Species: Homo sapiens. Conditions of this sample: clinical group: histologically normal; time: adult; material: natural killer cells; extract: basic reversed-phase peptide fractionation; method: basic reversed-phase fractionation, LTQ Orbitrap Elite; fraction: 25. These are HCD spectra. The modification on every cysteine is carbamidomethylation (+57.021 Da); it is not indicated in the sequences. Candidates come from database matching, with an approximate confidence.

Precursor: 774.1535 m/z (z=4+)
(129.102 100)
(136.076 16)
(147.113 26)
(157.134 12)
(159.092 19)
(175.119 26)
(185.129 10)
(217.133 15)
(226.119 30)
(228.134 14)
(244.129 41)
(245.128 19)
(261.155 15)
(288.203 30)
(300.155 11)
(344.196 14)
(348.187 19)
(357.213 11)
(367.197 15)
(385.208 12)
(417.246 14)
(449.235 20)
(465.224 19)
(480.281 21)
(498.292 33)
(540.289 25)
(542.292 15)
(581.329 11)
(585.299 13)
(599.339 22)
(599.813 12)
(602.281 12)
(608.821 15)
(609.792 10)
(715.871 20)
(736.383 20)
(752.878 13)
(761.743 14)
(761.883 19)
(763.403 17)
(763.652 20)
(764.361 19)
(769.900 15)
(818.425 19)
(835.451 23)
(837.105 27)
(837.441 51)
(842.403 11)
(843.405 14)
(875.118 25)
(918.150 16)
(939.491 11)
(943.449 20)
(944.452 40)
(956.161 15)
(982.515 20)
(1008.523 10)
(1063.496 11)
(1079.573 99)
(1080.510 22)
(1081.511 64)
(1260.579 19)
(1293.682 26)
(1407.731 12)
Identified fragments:
129.102: y1-18
147.113: y1
228.134: b2
244.129: y2-17
261.155: y2
344.196: int. PFV
348.187: y3
357.213: int. LDK
449.235: y4
540.289: y10^2
585.299: b5
599.813: y11-18^2
608.821: y11^2
736.383: y7
752.878: b14-18^2
761.743: y21^3
761.883: b14^2
769.900: precursor-17^4
818.425: b15^2
835.451: y8
837.105: y23^3
837.441: y23^3+i
875.118: y24^3
939.491: b17^2
956.161: y26^3
982.515: y9
1079.573: y10
Top candidate: (+43.01)-ALDKNPETRPSAAQLLEHPFVSSITSNK (0.99)
Molecular formula: C134H217N39O45; Precursor mass error: -1.4 ppm; Bond coverage: 15 of 27; Taxon: Homo sapiens